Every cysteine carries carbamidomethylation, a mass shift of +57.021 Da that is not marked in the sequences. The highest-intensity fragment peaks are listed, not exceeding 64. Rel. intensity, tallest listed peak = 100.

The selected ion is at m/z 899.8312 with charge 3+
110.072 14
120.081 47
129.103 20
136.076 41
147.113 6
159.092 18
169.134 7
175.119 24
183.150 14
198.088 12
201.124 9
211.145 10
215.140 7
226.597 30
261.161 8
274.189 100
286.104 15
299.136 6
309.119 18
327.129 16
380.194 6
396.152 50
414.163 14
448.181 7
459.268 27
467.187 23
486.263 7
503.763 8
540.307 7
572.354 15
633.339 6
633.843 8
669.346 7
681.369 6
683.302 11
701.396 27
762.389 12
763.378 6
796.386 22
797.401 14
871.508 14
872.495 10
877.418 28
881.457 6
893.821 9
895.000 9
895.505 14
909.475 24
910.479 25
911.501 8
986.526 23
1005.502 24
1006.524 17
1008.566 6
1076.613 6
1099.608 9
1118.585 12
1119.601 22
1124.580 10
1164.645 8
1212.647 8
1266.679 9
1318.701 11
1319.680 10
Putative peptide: DSTIEHLLPIFLSLLKDEFPDVR (0.99)
Modifications: none
Molecular formula: C125H197N29O37
Error: +10.8 ppm
Matched intensity: 54%
Bonds covered: 16 of 22
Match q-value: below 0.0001
Protein match: Serine/threonine-protein phosphatase 2A 65 kDa regulatory subunit A alpha isoform (PP2AA1, Q38845)
Residues: 353-375
Organism: Arabidopsis thaliana
Measured neutral mass: 2696.472 Da
Fragment annotation:
m/z 110.07: imm(H)
m/z 120.08: imm(F)
m/z 175.12: y1+
m/z 183.15: LP-CO internal
m/z 201.12: LS internal
m/z 211.15: LP internal
m/z 215.14: TI internal
m/z 261.16: IF internal
m/z 274.19: y2+
m/z 286.10: b3-H2O+
m/z 380.19: IEH internal
m/z 486.26: y4+
m/z 503.76: b9++
m/z 633.34: y5+
m/z 633.84: b11++
m/z 681.37: b12-H2O++
m/z 683.30: b6+
m/z 762.39: y6+
m/z 796.39: b7+
m/z 877.42: y7+
m/z 893.82: precursor-H2O+++
m/z 895.00: y15++
m/z 895.51: y15++ iso1
m/z 909.48: b8+
m/z 910.48: b8+ iso1
m/z 1005.50: y8+
m/z 1006.52: b9+
m/z 1076.61: y18++
m/z 1118.59: y9+
m/z 1119.60: b10+
m/z 1212.65: b21++
m/z 1266.68: b11+
m/z 1318.70: y11+

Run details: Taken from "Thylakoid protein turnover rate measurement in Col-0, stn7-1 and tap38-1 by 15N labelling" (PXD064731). The sample was prepared from Arabidopsis thaliana. Thylakoid proteins reduced (TCEP), alkylated (iodoacetamide), trypsin in-solution digest, C18 desalting; nano-LC (Ultimate 3000, PepMap C18) on Orbitrap Exploris 240 with a long acetonitrile gradient; 15N metabolic labelling for turnover. Sample details: strain: Col-0; genotype: wild type; treatment: 15N metabolic labelling. The enzyme used for digestion was trypsin. These are HCD spectra acquired on Orbitrap Exploris 240.